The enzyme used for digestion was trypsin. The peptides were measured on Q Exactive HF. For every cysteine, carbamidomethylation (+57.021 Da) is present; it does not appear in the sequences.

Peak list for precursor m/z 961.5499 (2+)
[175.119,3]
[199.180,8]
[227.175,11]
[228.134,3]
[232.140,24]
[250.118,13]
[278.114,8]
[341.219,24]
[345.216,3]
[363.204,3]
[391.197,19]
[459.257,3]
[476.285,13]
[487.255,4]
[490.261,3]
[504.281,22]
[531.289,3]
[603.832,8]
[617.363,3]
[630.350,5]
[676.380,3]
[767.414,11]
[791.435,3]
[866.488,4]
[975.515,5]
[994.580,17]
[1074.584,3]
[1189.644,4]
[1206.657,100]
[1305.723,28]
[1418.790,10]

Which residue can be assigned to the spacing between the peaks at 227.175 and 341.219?
A residue mass of 114.043, that of asparagine (N), matches the observed gap of 114.044.

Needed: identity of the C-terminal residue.
Arginine (R).

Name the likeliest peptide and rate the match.
LLNYIVPDKVHVLADGR, probability 99%

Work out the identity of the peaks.
y11 = 1206.66; y12 = 1305.72; y2 = 232.14; b3 = 341.22; b4 = 504.28; internal LNY = 391.20; y9 = 994.58; a4 = 476.29; internal NY-CO = 250.12; y7 = 767.41; b2 = 227.18; a2 = 199.18; internal NY = 278.11; y11++ = 603.83; y6 = 630.35; b4-NH3 = 487.26; y8 = 866.49; y11-NH3 = 1189.64; y5 = 531.29; internal LN = 228.13; internal NYIV = 490.26; y14++ = 791.44; internal PDKVHV = 676.38; b5 = 617.36; y1 = 175.12

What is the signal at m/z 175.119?
That's y1 at m/z 175.119, in other words the last residue (R), charge 1+.